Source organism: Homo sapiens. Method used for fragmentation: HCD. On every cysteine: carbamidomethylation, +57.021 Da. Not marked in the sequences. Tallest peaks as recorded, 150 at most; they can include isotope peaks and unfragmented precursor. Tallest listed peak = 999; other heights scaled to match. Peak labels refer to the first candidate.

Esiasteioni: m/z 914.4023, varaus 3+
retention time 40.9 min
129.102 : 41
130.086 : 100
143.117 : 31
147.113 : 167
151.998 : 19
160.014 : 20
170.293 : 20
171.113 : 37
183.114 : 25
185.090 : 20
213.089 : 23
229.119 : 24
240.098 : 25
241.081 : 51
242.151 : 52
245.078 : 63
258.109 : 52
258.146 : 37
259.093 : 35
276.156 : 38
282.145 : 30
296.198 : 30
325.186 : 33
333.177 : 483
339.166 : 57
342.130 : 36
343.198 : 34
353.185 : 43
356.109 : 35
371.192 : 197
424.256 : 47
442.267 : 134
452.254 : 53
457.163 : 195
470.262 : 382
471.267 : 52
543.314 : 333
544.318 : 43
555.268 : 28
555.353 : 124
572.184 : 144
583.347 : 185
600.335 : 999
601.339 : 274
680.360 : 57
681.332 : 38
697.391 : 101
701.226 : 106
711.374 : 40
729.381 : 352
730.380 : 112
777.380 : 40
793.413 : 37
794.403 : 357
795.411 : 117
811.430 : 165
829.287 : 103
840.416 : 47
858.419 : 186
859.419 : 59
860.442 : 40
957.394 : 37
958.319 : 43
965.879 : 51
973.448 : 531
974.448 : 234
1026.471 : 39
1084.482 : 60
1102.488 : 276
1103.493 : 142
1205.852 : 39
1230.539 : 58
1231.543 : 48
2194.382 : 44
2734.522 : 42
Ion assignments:
mz,ion
600.335,y_6+
973.448,y_9+
333.177,y_3+
470.262,b_5+
794.403,b_8-NH3+
729.381,y_7+
543.314,y_5+
1102.488,y_10+
601.339,y_6+ isotope
974.448,y_9+ isotope
371.192,b_4+
858.419,y_8+
583.347,b_6+
147.113,y_1+
811.430,b_8+
572.184,PDEDD internal
1103.493,y_10+ isotope
442.267,a_5+
555.353,a_6+
795.411,b_8-NH3+ isotope
730.380,y_7+ isotope
701.226,PDEDDE internal
697.391,b_7+
130.086,y_1-NH3+
245.078,DE internal
1084.482,y_10-H2O+
859.419,y_8+ isotope
1230.539,y_11+
680.360,b_7-NH3+
452.254,b_5-H2O+
258.109,EQ internal
471.267,b_5+ isotope
242.151,b_3+
965.879,y_17++
241.081,EE-H2O internal
1231.543,y_11+ isotope
840.416,y_8-H2O+
353.185,b_4-H2O+
544.318,y_5+ isotope
129.102,y_1-H2O+
711.374,y_7-H2O+
276.156,y_2+
171.113,GL internal
258.146,y_2-H2O+
793.413,b_8-H2O+
342.130,PDE internal
259.093,EE internal
343.198,a_4+
325.186,GPLG internal
143.117,GL-CO internal
240.098,EQ-H2O internal
229.119,EV internal
213.089,PD internal
Interpretation: AGLEVINNPDEDDEQEDEEGPLGEK 99%
Modifications: none; Molecular formula: C112H173N29O51; Calculated mass: 2740.1835 Da; Intensity explained: 88%; Protein: Chondroitin sulfate N-acetylgalactosaminyltransferase 2 (CSGALNACT2, Q8N6G5); Residues: 186-210; Order not fixed by the main ion series: A1-L3, P9-E14, P21-L22